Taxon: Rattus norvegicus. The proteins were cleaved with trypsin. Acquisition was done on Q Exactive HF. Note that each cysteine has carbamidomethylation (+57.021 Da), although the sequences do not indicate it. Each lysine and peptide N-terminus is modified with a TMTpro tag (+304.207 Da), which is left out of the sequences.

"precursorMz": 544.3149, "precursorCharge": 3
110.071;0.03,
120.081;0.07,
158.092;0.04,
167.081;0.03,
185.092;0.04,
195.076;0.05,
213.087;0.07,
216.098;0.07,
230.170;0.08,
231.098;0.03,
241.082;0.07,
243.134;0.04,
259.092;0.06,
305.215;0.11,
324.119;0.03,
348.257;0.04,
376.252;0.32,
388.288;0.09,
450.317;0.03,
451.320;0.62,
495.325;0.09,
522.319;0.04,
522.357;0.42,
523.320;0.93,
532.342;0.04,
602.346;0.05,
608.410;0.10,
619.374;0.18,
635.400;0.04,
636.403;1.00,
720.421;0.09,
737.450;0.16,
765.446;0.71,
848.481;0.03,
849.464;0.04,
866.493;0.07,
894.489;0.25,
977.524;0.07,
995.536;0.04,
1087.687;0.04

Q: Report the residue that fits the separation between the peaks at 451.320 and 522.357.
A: The match is alanine (A): gap 71.037, residue mass 71.037.

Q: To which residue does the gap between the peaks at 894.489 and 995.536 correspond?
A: Peak-to-peak difference 101.047; matches threonine (T), residue mass 101.048.

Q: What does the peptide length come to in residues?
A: The peptide has 9 residues.

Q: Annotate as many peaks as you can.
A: 451.32 y1 +K, 522.36 y2 +A, 737.45 y4 +TN, 866.49 y5 +E, 376.25 b1 +A, 523.32 b2 +F, 636.40 b3 +L, 765.45 b4 +E, 894.49 b5 +E, 995.54 b6 +T, 619.37 y3-NH3, 720.42 y4-NH3, 848.48 y5-H2O, 849.46 y5-NH3, 977.52 b6-H2O, 348.26 a1, 495.33 a2, 608.41 a3, 213.09 internal ET-H2O, 216.10 internal TN, 231.10 internal ET, 241.08 internal EE-H2O, 243.13 internal LE, 259.09 internal EE, 120.08 F immonium, 305.22 cleaved tag

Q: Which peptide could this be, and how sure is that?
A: AFLEETNAK [99%]

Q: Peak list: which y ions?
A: y1, y2, y4 and y5.